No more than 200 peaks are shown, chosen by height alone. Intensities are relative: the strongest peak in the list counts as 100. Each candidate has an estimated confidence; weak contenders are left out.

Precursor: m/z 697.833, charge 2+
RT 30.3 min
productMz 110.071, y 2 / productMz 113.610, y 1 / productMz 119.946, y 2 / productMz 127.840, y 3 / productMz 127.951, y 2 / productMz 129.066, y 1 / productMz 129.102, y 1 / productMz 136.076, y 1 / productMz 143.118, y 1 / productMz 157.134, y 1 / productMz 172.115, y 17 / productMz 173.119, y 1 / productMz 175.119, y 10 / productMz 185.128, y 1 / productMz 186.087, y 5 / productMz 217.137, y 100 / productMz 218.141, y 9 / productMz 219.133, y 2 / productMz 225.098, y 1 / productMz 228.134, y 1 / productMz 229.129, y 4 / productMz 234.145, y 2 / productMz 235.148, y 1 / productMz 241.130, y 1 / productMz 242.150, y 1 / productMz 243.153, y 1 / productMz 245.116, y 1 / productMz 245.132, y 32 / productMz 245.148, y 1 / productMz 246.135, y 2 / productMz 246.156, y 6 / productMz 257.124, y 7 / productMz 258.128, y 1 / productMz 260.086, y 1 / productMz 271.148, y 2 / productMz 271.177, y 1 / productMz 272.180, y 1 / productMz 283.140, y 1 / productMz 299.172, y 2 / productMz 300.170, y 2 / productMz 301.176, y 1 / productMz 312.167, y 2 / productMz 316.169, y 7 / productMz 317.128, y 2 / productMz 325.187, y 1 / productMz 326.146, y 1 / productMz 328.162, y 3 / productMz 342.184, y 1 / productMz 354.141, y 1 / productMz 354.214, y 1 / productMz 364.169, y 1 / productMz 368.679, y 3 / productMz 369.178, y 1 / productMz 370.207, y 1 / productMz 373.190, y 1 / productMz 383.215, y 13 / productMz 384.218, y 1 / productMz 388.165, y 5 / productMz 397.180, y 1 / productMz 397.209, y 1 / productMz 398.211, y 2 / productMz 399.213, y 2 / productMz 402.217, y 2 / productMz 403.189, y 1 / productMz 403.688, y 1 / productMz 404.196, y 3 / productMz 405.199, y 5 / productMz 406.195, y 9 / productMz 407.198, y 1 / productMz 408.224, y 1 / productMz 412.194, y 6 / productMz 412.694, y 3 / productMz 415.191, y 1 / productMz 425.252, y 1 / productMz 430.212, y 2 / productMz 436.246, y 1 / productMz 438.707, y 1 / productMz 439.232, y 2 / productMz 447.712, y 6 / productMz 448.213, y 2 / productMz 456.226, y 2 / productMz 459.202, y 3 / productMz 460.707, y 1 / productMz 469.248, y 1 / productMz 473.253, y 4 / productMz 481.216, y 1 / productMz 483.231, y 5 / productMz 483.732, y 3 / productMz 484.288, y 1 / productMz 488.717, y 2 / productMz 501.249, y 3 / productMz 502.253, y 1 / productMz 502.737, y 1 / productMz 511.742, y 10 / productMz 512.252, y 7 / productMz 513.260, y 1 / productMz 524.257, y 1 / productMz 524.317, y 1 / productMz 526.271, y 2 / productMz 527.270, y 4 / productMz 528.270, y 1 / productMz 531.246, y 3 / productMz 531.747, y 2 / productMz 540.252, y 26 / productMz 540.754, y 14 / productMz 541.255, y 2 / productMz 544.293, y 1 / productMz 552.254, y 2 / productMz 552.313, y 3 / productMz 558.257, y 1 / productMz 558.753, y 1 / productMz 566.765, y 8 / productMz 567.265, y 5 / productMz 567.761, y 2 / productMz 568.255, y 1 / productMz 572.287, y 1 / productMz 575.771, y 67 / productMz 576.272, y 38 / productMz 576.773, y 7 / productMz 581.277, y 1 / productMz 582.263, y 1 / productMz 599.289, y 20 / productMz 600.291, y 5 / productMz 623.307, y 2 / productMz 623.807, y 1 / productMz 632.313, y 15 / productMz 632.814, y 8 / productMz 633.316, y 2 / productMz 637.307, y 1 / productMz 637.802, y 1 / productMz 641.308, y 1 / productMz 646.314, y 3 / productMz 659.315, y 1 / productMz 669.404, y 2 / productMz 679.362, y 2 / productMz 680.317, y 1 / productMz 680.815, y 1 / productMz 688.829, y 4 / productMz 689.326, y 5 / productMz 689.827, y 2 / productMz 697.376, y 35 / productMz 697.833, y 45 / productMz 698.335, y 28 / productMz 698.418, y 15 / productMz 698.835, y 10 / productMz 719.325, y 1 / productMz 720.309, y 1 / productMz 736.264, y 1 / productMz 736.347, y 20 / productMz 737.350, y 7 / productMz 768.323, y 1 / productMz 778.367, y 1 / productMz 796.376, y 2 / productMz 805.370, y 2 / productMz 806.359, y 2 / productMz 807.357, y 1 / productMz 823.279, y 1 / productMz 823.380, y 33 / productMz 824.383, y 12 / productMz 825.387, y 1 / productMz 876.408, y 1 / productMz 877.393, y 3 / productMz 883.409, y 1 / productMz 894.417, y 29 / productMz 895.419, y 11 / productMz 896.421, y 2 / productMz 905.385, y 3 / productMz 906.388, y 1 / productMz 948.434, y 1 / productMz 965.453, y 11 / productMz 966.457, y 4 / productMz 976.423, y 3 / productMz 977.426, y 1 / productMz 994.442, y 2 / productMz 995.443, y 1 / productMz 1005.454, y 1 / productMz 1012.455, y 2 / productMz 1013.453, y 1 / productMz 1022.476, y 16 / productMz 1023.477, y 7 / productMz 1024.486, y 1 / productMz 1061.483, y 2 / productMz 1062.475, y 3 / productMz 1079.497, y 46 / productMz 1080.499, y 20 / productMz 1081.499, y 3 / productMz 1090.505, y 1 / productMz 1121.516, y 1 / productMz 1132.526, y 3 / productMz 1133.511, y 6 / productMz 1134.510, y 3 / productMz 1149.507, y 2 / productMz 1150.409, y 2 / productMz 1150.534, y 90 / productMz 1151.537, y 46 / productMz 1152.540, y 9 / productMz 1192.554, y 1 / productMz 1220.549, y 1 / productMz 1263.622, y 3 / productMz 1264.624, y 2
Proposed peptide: MIAGGAASHSEHAR (0.99)
Modifications: none | Formula: C56H91N21O19S | Theoretical neutral mass: 1393.6521 Da | Intensity explained: 83% | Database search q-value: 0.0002 | Neutral mass: 1393.651 Da
Peak annotations: 110.07 Imm-H | 129.07 AG internal | 157.13 IA-CO internal | 175.12 y1+ | 185.13 IA internal | 186.09 AGG internal | 217.14 a2+ | 218.14 a2+ isotope | 225.10 SH internal | 229.13 y2-NH3+ | 242.15 IAG internal | 245.13 b2+ | 246.14 b2+ isotope | 246.16 y2+ | 257.12 AGGA internal | 258.13 AGGA internal isotope | 299.17 IAGG internal | 316.17 b3+ | 354.14 HSE internal | 373.19 b4+ | 383.22 y3+ | 384.22 y3+ isotope | 402.22 a5+ | 403.19 y7-H2O++ | 403.69 y7-H2O++ isotope | 412.19 y7++ | 412.69 y7++ isotope | 430.21 b5+ | 438.71 y8-H2O++ | 447.71 y8++ | 448.21 y8++ isotope | 473.25 a6+ | 483.23 y9++ | 483.73 y9++ isotope | 501.25 b6+ | 502.25 b6+ isotope | 502.74 y10-H2O++ | 511.74 y10++ | 512.25 y4+ | 513.26 y4+ isotope | 531.25 y11-H2O++ | 531.75 y11-H2O++ isotope | 540.25 y11++ | 540.75 y11++ isotope | 541.26 y11++ 2nd isotope | 544.29 a7+ | 566.77 y12-H2O++ | 567.27 y12-H2O++ isotope | 572.29 b7+ | 575.77 y12++ | 576.27 y12++ isotope | 576.77 y12++ 2nd isotope | 581.28 y5-H2O+ | 582.26 y5-NH3+ | 599.29 y5+ | 600.29 y5+ isotope | 623.31 y13-H2O++ | 623.81 y13-H2O++ isotope | 632.31 y13++ | 632.81 y13++ isotope | 633.32 y13++ 2nd isotope | 641.31 b8-H2O+ | 659.32 b8+ | 688.83 prec-H2O++ | 689.33 prec-NH3++ | 689.83 prec-NH3++ isotope | 697.83 prec++ | 698.34 prec++ isotope | 698.84 prec++ 2nd isotope | 719.33 y6-NH3+ | 736.35 y6+ | 737.35 y6+ isotope | 778.37 b9-H2O+ | 796.38 b9+ | 805.37 y7-H2O+ | 806.36 y7-NH3+ | 807.36 y7-NH3+ isotope | 823.38 y7+ | 824.38 y7+ isotope | 825.39 y7+ 2nd isotope | 876.41 y8-H2O+ | 877.39 y8-NH3+ | 883.41 b10+ | 894.42 y8+ | 895.42 y8+ isotope | 896.42 y8+ 2nd isotope | 948.43 y9-NH3+ | 965.45 y9+ | 966.46 y9+ isotope | 994.44 b11-H2O+ | 995.44 b11-H2O+ isotope | 1005.45 y10-NH3+ | 1012.46 b11+ | 1013.45 b11+ isotope | 1022.48 y10+ | 1023.48 y10+ isotope | 1024.49 y10+ 2nd isotope | 1061.48 y11-H2O+ | 1062.48 y11-NH3+ | 1079.50 y11+ | 1080.50 y11+ isotope | 1081.50 y11+ 2nd isotope | 1121.52 a12+ | 1132.53 y12-H2O+ | 1133.51 y12-NH3+ | 1134.51 y12-NH3+ isotope | 1149.51 b12+ | 1150.53 y12+ | 1151.54 y12+ isotope | 1152.54 y12+ 2nd isotope | 1192.55 a13+ | 1220.55 b13+ | 1263.62 y13+ | 1264.62 y13+ isotope

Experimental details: Protease for the digest: trypsin. The spectra come from Orbitrap Exploris 480, and fragmentation was by HCD.